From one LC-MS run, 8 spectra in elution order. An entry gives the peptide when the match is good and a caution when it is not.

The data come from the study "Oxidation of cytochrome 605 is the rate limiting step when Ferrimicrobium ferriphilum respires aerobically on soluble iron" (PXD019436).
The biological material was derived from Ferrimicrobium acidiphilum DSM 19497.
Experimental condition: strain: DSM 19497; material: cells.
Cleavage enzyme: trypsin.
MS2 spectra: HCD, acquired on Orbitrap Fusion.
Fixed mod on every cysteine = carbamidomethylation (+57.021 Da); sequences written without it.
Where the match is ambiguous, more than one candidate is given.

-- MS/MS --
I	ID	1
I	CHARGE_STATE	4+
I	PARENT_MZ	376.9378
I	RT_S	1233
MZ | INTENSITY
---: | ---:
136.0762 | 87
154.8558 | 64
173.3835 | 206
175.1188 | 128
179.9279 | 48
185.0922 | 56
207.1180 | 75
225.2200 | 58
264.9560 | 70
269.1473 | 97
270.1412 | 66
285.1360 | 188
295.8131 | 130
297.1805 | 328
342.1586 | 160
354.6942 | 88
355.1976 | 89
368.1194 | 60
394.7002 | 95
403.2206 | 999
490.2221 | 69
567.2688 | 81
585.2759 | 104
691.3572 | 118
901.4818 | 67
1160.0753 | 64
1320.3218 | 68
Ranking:
#1 FHGVSGDPDYVRR: high
Monoisotopic mass: 1503.7219 Da | Source protein: General stress protein 69 (yhdN3, A0A0D8FR33)
Peak identities: 136.0762 [immonium Y], 175.1188 [y1], 269.1473 [y6³⁺], 285.1360 [b2], 297.1805 [y4²⁺], 342.1586 [b3], 354.6942 [y5²⁺], 394.7002 [y6-NH3²⁺], 403.2206 [y6²⁺], 567.2688 [b6-H2O], 585.2759 [b6], 691.3572 [y5-NH3]

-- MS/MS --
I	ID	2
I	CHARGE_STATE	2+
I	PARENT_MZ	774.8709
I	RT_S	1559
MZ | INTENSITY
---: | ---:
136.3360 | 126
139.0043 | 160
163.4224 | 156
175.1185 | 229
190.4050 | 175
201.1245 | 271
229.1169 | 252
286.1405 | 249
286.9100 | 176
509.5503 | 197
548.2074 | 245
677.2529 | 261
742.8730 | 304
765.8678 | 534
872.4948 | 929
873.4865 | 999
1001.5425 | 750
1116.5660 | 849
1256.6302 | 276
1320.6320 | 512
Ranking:
#1 VEGM[+15.9949]DQ[+0.9840]VGSNQVIR: medium
#2 VEGM[+15.9949]DQVGSNQ[+0.9840]VIR: very low
#3 VEGM[+15.9949]DQVGSN[+0.9840]QVIR: very low
Source protein: Elongation factor G (fusA2, A0A0D8FXL9)
Peak identities, taking the likeliest candidate: 175.1185 [y1], 201.1245 [a2], 229.1169 [b2], 286.1405 [b3], 548.2074 [b5], 677.2529 [b6], 742.8730 [precursor-CH4SO²⁺], 765.8678 [precursor-H2O²⁺], 872.4948 [y8], 1001.5425 [y9], 1116.5660 [y10], 1256.6302 [y12-CH4SO], 1320.6320 [y12]

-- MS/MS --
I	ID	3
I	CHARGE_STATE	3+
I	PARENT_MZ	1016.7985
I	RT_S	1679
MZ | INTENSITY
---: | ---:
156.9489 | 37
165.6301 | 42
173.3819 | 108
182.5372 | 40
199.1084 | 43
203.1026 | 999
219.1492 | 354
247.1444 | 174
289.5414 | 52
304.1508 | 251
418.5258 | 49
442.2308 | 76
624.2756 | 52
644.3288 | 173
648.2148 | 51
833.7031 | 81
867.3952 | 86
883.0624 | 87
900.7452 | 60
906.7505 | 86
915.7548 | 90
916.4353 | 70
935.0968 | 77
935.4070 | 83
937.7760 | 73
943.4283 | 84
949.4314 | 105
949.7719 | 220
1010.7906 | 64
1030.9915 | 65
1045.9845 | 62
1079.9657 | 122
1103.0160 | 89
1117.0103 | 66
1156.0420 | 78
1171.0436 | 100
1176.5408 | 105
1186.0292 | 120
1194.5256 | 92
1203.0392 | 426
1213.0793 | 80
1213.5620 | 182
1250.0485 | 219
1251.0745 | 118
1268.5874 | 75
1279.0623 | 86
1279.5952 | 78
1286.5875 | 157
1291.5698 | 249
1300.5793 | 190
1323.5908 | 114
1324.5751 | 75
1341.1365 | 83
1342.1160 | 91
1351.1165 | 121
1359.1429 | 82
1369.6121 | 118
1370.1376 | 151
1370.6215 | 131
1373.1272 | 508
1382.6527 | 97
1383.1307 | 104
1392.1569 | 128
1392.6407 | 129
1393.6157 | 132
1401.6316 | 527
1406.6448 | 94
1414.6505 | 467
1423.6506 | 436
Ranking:
#1 FVTEM[+15.9949]NSYAQSLGLHHTHYGDPSGVTPS: fairly high
Monoisotopic mass: 3047.3719 Da | Source protein: D-alanyl-D-alanine carboxypeptidase (FEAC_08450, A0A0D8FWD0)
Peak identities: 199.1084 [int TP], 203.1026 [y2], 219.1492 [a2], 247.1444 [b2], 304.1508 [y3], 442.2308 [y5-H2O], 624.2756 [b5], 644.3288 [y7], 916.4353 [b16²⁺], 1010.7906 [precursor-H2O³⁺], 1030.9915 [y20²⁺], 1117.0103 [b19²⁺], 1156.0420 [y22²⁺], 1194.5256 [b21-NH3²⁺], 1203.0392 [b21²⁺], 1213.0793 [y23²⁺], 1286.5875 [y24²⁺], 1323.5908 [b24²⁺], 1342.1160 [y25-H2O²⁺], 1351.1165 [y25²⁺], 1369.6121 [b12-H2O], 1370.6215 [b12-H2O 13C], 1373.1272 [b25²⁺], 1392.6407 [y26-H2O²⁺], 1401.6316 [y26²⁺], 1414.6505 [b26-H2O²⁺], 1423.6506 [b26²⁺]

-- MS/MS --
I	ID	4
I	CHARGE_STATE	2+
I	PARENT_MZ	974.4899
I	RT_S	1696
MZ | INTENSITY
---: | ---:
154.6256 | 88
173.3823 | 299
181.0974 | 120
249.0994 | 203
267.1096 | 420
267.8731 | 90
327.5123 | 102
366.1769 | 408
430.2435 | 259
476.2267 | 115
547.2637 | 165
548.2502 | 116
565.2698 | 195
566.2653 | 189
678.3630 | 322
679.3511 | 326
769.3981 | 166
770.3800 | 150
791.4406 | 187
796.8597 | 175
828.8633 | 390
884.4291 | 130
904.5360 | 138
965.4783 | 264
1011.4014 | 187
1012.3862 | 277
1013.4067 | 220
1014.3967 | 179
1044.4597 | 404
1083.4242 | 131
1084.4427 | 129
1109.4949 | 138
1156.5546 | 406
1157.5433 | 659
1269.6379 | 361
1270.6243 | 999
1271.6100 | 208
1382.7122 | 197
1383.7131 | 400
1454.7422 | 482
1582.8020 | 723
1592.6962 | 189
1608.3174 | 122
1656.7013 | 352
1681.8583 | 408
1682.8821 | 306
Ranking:
#1 EHVQAIILCNPQ[+0.9840]NPTGR: low
#2 EHVQAIILCNPQN[+0.9840]PTGR: very low
#3 EHVQAIILCN[+0.9840]PQNPTGR: very low
Source protein: cysteine-S-conjugate beta-lyase (patB, A0A0D8FX10)
Peak identities, taking the likeliest candidate: 249.0994 [b2-H2O], 267.1096 [b2], 366.1769 [b3], 430.2435 [y4], 476.2267 [b4-H2O], 547.2637 [b5-H2O], 548.2502 [b5-NH3], 565.2698 [b5], 678.3630 [b6], 770.3800 [y7], 791.4406 [b7], 884.4291 [y8], 904.5360 [b8], 965.4783 [precursor-H2O²⁺], 1044.4597 [y9], 1157.5433 [y10], 1270.6243 [y11], 1383.7131 [y12], 1454.7422 [y13], 1582.8020 [y14], 1681.8583 [y15]

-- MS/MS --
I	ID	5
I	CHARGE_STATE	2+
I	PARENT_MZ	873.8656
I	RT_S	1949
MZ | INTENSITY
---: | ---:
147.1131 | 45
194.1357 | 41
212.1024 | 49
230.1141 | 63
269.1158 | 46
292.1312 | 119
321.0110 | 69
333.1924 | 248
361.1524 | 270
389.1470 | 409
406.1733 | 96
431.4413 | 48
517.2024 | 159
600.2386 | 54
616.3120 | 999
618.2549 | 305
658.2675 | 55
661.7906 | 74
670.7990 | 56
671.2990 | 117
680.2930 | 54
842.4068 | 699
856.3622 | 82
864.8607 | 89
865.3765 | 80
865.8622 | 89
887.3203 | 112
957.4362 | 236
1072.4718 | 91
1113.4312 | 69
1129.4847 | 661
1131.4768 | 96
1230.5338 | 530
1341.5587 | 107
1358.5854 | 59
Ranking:
#1 AN[-17.0265]GYQTGDDPEPGEWK: medium
#2 ANGYQ[-17.0265]TGDDPEPGEWK: very low
Peak identities, taking the likeliest candidate: 147.1131 [y1], 212.1024 [int QT-H2O], 230.1141 [int QT], 292.1312 [int YQ], 333.1924 [y2], 361.1524 [a4], 389.1470 [b4], 517.2024 [b5], 600.2386 [b6-H2O], 616.3120 [y5], 618.2549 [b6], 670.7990 [y12-H2O²⁺], 842.4068 [y7], 864.8607 [precursor-H2O²⁺], 887.3203 [b9-H2O], 957.4362 [y8], 1072.4718 [y9], 1129.4847 [y10], 1230.5338 [y11], 1341.5587 [y12-NH3], 1358.5854 [y12]

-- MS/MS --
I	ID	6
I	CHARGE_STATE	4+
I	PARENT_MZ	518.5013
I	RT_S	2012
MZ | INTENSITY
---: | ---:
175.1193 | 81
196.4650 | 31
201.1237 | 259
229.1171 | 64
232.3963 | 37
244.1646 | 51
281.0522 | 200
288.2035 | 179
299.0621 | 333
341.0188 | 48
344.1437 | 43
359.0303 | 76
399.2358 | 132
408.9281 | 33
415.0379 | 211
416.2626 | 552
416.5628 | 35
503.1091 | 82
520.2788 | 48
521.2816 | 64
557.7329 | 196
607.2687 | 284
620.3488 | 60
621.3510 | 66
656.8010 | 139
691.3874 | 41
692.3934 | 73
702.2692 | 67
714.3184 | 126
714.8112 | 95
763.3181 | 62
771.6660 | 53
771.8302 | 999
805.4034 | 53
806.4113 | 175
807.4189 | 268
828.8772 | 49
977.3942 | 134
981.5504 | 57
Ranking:
#1 GQ[+0.9840]RDDEFQHVVDDIQLR: fairly high
#2 GQRDDEFQ[+0.9840]HVVDDIQLR: very low
Monoisotopic mass: 2069.9766 Da | Source protein: HTH-type transcriptional regulator EthR (ethR, A0A0D8FSX9)
Peak identities, taking the likeliest candidate: 175.1193 [y1], 201.1237 [int DI-CO], 229.1171 [int DI], 288.2035 [y2], 344.1437 [int DDI], 399.2358 [y3-NH3], 416.2626 [y3], 557.7329 [b9²⁺], 607.2687 [b10²⁺], 656.8010 [b11²⁺], 702.2692 [b6], 714.3184 [b12²⁺], 763.3181 [b13-NH3²⁺], 771.8302 [b13²⁺], 977.3942 [b8]

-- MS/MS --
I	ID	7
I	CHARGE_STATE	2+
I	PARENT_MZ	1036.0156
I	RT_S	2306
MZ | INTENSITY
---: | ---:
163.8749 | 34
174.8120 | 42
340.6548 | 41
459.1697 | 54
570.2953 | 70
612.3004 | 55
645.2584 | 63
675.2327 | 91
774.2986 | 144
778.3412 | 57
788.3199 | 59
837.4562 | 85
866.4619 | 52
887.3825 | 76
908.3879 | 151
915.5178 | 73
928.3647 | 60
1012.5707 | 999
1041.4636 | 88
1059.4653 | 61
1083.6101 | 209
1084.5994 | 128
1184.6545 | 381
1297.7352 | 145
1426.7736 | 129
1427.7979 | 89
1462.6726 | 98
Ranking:
#1 VDEDWQ[+0.9840]ITAPPNTLTELK: fairly high
Monoisotopic mass: 2070.0157 Da | Source protein: Probable transcriptional regulatory protein FEAC_02710 (FEAC_02710, A0A0D8FY58)
Peak identities: 459.1697 [b4], 645.2584 [b5], 774.2986 [b6], 887.3825 [b7], 915.5178 [y8], 1012.5707 [y9], 1041.4636 [b9-H2O], 1059.4653 [b9], 1083.6101 [y10], 1184.6545 [y11], 1297.7352 [y12], 1426.7736 [y13]

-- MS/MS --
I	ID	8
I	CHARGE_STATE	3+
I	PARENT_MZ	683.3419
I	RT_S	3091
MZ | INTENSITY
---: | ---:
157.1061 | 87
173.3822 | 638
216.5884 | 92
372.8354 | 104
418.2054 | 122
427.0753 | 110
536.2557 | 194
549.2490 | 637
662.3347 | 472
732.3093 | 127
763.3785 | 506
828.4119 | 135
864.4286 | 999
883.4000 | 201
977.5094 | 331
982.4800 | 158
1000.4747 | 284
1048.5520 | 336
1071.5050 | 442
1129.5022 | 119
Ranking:
#1 LGEVGN[+0.9840]GWSVAITTLMNER: fairly high
Monoisotopic mass: 2047.0044 Da | Source protein: Acyl-CoA dehydrogenase (acdA2, A0A0D8FYM8)
Peak identities: 418.2054 [y3], 549.2490 [y4], 662.3347 [y5], 763.3785 [y6], 864.4286 [y7], 883.4000 [b9-H2O], 977.5094 [y8], 982.4800 [b10-H2O], 1000.4747 [b10], 1048.5520 [y9], 1071.5050 [b11]